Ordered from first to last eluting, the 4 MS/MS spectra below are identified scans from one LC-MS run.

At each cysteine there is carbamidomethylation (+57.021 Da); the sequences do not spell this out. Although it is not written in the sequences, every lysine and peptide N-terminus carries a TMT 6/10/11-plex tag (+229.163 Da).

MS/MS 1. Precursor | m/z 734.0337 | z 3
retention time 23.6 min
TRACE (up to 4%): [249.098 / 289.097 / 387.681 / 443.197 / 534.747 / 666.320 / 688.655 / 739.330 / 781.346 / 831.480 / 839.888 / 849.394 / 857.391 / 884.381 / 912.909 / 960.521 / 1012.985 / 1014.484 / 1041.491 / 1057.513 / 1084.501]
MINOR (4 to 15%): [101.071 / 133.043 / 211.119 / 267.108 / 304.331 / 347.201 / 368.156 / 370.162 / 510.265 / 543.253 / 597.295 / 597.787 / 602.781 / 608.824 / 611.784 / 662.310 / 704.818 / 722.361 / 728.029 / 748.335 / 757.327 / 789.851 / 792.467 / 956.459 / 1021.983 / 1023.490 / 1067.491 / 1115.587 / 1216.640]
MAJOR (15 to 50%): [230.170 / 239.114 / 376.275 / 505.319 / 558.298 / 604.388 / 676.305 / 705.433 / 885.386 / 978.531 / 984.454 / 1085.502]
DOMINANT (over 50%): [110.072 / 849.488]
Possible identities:
#1 SYSCQVMHEGSTVEK | very strong, 99%
Fragment annotation: 110.07 imm. H, 849.49 y6, 978.53 y7, 1085.50 b7, 505.32 y2, 676.31 b9++, 604.39 y3, 376.28 y1, 705.43 y4, 558.30 y8++, 239.11 internal-HE-CO, 230.17 whole tag, 1115.59 y8, 611.78 b8++, 792.47 y5, 1067.49 b7-H2O, 267.11 internal-HE, 602.78 b8-H2O++, 704.82 b10++, 728.03 p-H2O+++, 101.07 imm. Q, 133.04 imm. C(cam), 789.85 b12-H2O++, 748.34 b11++, 739.33 b11-H2O++, 912.91 b14++, 960.52 y7-H2O, 249.10 internal-HE-H2O, 831.48 y6-H2O, 289.10 internal-CQ

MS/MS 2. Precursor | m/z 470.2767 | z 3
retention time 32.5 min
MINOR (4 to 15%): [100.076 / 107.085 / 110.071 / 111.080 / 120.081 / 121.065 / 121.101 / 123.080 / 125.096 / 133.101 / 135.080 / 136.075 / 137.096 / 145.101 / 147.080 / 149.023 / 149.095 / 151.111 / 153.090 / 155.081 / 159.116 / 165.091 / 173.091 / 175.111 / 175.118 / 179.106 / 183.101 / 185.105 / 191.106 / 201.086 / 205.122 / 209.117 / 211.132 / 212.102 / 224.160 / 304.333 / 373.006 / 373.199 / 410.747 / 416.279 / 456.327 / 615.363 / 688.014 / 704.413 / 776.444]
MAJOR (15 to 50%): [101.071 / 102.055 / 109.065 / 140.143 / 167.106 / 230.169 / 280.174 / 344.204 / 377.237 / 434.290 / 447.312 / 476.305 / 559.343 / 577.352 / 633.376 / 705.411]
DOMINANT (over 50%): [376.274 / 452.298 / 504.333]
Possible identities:
#1 FVTQAEGAK | very strong, 99%
Fragment annotation: 504.33 y3, 376.27 y1, 102.06 imm. E, 101.07 imm. Q, 476.31 b2, 559.34 b3-H2O, 447.31 y2, 577.35 b3, 705.41 b4, 633.38 y4, 377.24 b1, 230.17 whole tag, 120.08 imm. F, 224.16 y2++, 615.36 y4-H2O, 776.44 b5, 704.41 y5

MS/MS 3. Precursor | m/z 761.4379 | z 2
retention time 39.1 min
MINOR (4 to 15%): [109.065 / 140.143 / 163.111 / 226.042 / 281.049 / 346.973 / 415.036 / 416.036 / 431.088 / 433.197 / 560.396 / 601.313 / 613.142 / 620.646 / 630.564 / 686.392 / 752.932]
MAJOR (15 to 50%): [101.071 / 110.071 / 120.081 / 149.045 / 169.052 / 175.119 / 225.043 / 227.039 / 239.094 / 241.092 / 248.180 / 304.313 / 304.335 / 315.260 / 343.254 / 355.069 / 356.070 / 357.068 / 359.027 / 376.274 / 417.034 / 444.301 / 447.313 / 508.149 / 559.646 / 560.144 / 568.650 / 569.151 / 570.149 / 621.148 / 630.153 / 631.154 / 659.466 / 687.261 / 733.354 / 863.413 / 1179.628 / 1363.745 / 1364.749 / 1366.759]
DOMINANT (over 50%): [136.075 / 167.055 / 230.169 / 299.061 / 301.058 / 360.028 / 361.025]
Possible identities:
#1 ITCSGDVLAK | strong, 90%
Fragment annotation: 230.17 whole tag, 376.27 y1, 343.25 b1, 315.26 a1, 1179.63 y9, 659.47 y4, 863.41 b6, 444.30 b2, 447.31 y2, 752.93 p-NH3++, 560.40 y3

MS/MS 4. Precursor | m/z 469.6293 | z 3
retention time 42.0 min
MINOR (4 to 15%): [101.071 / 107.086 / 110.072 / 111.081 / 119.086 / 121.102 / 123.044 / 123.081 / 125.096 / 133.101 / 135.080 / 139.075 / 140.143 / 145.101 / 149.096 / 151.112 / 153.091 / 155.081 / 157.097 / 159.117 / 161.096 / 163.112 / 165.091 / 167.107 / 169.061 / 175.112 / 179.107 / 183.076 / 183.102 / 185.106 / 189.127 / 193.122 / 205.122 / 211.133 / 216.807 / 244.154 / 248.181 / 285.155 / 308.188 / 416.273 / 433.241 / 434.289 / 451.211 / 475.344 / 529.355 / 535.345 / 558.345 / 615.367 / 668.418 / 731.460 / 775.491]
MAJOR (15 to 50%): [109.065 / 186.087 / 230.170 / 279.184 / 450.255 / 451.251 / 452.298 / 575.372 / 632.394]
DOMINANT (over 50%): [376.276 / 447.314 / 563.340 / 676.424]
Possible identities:
#1 GYILVGQAK | very strong, 99%
Fragment annotation: 447.31 y2, 376.28 y1, 563.34 b3, 676.42 b4, 632.39 y4, 450.26 b2, 186.09 internal-GQ, 575.37 y3, 230.17 whole tag, 101.07 imm. Q, 615.37 y4-NH3, 535.35 a3, 558.35 y3-NH3, 775.49 b5, 731.46 y5, 157.10 internal-VG, 308.19 y4-NH3++, 285.16 internal-VGQ

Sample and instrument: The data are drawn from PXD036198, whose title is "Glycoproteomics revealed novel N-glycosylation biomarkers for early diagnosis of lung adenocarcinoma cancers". Sample: Homo sapiens. Sample conditions: material: blood plasma; extract: HILIC-enriched N-glycopeptides, deglycosylated with PNGase F; mixed groups: stage I lung adenocarcinoma and healthy controls. Proteolysis: trypsin. Fragmentation: HCD; instrument: Q Exactive HF.